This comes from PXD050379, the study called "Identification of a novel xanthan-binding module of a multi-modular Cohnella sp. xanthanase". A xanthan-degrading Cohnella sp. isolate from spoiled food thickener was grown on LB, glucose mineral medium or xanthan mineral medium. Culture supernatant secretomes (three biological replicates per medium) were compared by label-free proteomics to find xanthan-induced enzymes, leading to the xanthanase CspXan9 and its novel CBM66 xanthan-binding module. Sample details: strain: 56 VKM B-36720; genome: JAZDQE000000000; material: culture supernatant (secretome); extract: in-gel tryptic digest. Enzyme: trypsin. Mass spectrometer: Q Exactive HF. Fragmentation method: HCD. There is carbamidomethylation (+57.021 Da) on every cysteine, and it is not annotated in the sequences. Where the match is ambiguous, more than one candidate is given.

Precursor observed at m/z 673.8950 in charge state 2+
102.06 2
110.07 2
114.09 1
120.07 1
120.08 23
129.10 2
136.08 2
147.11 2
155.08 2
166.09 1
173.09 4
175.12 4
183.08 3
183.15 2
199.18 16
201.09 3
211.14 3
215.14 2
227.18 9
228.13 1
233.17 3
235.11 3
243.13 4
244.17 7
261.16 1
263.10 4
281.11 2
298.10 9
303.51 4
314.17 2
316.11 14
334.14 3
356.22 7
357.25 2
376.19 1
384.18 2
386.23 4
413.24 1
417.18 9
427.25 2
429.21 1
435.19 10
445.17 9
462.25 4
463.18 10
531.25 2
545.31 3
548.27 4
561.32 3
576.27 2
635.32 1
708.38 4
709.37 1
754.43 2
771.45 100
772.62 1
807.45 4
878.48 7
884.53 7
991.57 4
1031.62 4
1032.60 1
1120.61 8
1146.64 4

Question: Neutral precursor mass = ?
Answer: 1345.775 Da, which is the difference m/z − 1.00728 multiplied by 2.

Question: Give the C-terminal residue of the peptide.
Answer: It is lysine (K).

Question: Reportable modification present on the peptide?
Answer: No, none to report.

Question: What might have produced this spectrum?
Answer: IIELAVYGMLPK
Certainty: near certain

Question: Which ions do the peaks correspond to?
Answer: 102.06 E immonium; 129.10 y1-18; 136.08 Y immonium; 147.11 y1; 199.18 a2; 227.18 b2; 244.17 y2; 314.17 int. ELA; 356.22 b3; 357.25 y3; 413.24 int. ELAV; 427.25 int. IELA; 545.31 y5; 708.38 y6; 807.45 y7; 878.48 y8; 991.57 y9; 1120.61 y10

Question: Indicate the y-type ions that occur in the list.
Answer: y1, y2, y3, y5, y6, y7, y8, y9 and y10.

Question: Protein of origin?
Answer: Large ribosomal subunit protein uL13 (rplM, A0A3D9HUS2, Cohnella phaseoli), residues 101 to 112 (not unique: other genes encoding it, 1).